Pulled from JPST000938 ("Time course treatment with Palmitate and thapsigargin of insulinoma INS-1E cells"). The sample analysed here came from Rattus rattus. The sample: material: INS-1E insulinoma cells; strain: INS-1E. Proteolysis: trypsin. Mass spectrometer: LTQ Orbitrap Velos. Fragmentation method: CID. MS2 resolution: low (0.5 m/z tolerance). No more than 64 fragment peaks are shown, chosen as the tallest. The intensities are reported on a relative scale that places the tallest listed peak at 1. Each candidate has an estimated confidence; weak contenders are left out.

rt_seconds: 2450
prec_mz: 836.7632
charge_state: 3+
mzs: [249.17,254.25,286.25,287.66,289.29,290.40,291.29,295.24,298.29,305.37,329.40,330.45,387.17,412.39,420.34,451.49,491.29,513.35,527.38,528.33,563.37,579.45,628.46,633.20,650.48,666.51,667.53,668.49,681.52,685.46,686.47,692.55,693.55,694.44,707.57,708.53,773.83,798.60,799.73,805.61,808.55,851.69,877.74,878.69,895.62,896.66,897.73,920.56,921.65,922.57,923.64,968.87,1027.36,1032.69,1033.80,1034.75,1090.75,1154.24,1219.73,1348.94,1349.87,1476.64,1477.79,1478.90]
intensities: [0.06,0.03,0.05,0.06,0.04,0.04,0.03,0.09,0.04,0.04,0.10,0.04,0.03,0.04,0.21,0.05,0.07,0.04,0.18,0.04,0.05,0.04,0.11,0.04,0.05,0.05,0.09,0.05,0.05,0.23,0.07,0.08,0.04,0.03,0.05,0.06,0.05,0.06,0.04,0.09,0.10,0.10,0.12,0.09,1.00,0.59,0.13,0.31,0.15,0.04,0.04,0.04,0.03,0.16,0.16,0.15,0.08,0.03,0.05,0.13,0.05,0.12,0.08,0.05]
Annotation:
y3 329.40
y4-H2O 412.39
b1 420.34
b2 491.29
y5 527.38
y5 isotope 528.33
y6 628.46
y7-H2O or y20-H2O 3+ 667.53
y7 685.46
y7 isotope 686.47
b5 692.55
b5 isotope 693.55
y8 798.60
b6 805.61
y9 895.62
y9 isotope 896.66
b7 920.56
b7 isotope 921.65
y10 1032.69
b10 1219.73
b11 1348.94
b11 isotope 1349.87
Possible sequences: {"[+304.2054]-DASGGIDLGEEQHPLGTPTPGR": "fairly confident, 90%"}
Chemical formula: C99[13C]7H170N31[15N]O38
Theoretical neutral mass: 2507.2559 Da
Precursor mass error: +4.7 ppm
Share of listed intensity explained: 60%
Bonds covered: 14 of 21
Source protein: Bromodomain adjacent to zinc finger domain protein 2B (Baz2b, A0A0G2K175)
Protein positions: 1253-1274
Precursor neutral mass: 2507.268 Da
Residues whose order the peaks leave open: S3-G5, L8-E10, P18-T19, P20-R22